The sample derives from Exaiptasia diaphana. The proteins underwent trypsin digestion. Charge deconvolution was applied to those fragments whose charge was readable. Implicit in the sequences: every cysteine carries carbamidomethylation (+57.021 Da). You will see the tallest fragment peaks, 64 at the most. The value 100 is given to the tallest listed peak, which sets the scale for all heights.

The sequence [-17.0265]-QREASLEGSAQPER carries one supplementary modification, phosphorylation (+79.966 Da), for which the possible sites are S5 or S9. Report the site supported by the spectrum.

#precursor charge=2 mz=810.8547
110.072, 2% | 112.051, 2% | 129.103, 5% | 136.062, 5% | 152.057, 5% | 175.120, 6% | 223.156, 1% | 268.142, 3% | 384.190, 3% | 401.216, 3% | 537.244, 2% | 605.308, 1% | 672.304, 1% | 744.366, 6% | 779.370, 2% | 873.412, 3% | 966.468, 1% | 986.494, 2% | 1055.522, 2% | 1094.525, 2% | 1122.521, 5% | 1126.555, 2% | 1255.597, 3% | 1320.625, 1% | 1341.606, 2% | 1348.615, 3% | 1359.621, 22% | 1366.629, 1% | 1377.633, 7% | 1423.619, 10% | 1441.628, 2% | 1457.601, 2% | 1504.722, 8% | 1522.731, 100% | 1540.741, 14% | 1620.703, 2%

The modified site is S5, giving [-17.0265]-QREAS[+79.9663]LEGSAQPER. For y7 at 744.366, y8 at 873.412 and y9 at 986.494, S5 gives a match and placement on S9 gives none.

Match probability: 99%
Ion assignments:
ion	m/z
y1	175.120
y3	401.216
y7	744.366
y8	873.412
y9	986.494
b2	268.142
y3-NH3	384.190
y10-H3PO4	1055.522
y11-H3PO4	1126.555
y12-H3PO4	1255.597
b5-H3PO4	537.244
b7-H3PO4	779.370
b11-H3PO4	1122.521
b13-H3PO4	1348.615
precursor	1620.703